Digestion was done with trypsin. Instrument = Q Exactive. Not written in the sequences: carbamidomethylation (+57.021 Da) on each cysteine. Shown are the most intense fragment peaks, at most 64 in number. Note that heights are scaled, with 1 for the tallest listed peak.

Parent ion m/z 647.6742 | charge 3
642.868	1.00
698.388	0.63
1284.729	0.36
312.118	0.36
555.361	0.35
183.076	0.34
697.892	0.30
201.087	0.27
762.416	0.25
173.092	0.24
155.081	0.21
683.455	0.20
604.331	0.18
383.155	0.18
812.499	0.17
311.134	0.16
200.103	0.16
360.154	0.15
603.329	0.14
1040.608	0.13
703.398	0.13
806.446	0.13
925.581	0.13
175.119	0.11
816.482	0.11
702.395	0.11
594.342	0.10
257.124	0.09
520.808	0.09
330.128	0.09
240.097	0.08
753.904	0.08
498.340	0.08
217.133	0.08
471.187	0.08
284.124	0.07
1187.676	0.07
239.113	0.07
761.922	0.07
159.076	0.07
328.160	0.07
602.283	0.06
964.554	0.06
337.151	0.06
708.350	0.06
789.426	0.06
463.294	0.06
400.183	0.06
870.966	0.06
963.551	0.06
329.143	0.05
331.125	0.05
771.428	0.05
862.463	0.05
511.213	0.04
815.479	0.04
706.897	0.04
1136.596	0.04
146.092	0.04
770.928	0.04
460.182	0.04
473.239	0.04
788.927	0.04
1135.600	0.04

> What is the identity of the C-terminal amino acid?
That is arginine (R).

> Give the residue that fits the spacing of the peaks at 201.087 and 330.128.
Gap 129.041: glutamate (E), residue mass 129.043.

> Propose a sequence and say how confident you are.
EAEAQQPFDLEKGPLLR
Confidence: 99%

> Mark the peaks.
175.119 y1 +R; 498.340 y4 +PLL; 555.361 y5 +G; 683.455 y6 +K; 812.499 y7 +E; 925.581 y8 +L; 463.294 y8^2; 1040.608 y9 +D; 520.808 y9^2; 1187.676 y10 +F; 594.342 y10^2; 1284.729 y11 +P; 642.868 y11^2; 706.897 y12^2 +Q; 770.928 y13^2 +Q; 806.446 y14^2 +A; 870.966 y15^2 +E; 201.087 b2 +EA; 330.128 b3 +E; 697.892 y12-H2O^2; 698.388 y12-NH3^2; 761.922 y13-H2O^2; 762.416 y13-NH3^2; 183.076 b2-H2O; 312.118 b3-H2O; 383.155 b4-H2O; 511.213 b5-H2O; 173.092 a2; 155.081 GP internal; 200.103 AQ internal; 257.124 QQ internal; 311.134 EAQ-H2O internal; 328.160 AQQ internal; 329.143 EAQ internal; 360.154 PFD internal; 400.183 AEAQ internal; 473.239 PFDL internal; 602.283 PFDLE internal; 771.428 y13^2 13C

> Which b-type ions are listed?
b2 and b3.

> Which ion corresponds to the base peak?
You are looking at y11^2 at m/z 642.868, which corresponds to the last 11 residues (PFDLEKGPLLR), charge 2+.